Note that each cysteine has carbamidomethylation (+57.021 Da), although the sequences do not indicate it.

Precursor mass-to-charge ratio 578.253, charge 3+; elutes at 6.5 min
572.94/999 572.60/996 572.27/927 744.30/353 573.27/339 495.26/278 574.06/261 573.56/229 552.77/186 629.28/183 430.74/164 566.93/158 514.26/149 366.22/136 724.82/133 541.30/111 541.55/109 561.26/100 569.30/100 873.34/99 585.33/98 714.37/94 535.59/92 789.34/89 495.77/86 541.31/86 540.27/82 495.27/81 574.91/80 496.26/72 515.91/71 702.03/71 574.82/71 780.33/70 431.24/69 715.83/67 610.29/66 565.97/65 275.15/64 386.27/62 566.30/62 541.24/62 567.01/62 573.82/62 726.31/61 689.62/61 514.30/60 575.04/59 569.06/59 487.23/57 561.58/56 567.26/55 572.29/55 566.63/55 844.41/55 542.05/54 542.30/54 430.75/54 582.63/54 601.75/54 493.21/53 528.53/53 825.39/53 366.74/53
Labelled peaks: y6 2+ at 366.22; y7 2+ at 430.74; y8 2+ at 495.26; y9 2+ at 552.77; y10 2+ at 610.29; y12 2+ at 724.82; b4 at 514.26; b5 at 629.28; b6 at 744.30; b7 at 873.34; b9 2+ at 566.30; y5-NH3 at 585.33; y6-NH3 at 714.37; b6-H2O at 726.31; prec-H2O 3+ at 572.60
Call: QRNDDDEEEAARER
How sure: near certain, 99%
Mods: none
Molecular formula: C65H105N25O31
Monoisotopic mass: 1731.7408 Da
Intensity explained: 34%
Cleavages seen: 7 of 13
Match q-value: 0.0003
Source protein: Caldesmon (CALD1, Q05682)
Location: 28-41
Termini: one end was not made by the enzyme

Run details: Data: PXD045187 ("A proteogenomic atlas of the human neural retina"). In terms of species, the sample is from Homo sapiens. Sample conditions: material: neural retina; clinical group: healthy (no visual impairment). The digestion used chymotrypsin. Acquisition instrument: timsTOF Pro 2. Fragment tolerance: 0.5 m/z.